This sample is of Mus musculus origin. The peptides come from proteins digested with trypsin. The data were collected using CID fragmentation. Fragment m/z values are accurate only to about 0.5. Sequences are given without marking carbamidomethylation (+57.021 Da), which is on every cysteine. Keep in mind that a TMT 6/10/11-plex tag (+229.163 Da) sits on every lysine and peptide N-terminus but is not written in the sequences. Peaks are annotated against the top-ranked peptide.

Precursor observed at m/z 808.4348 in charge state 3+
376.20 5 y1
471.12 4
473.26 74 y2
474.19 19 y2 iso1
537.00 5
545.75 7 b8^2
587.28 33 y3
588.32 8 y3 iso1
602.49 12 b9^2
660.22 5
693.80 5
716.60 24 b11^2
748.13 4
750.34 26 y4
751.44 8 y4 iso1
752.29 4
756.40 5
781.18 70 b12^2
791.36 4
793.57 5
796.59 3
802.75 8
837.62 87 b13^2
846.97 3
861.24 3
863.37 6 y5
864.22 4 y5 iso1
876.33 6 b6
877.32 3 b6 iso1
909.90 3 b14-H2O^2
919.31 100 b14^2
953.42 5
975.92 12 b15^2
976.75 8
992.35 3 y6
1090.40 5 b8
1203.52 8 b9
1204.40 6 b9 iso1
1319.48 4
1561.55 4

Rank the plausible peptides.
{"NGDTCVTLLDLELYNPK": 0.99}

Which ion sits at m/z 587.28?
m/z 587.28 is assigned as y3, that is, the last 3 residues (NPK), charge 1+.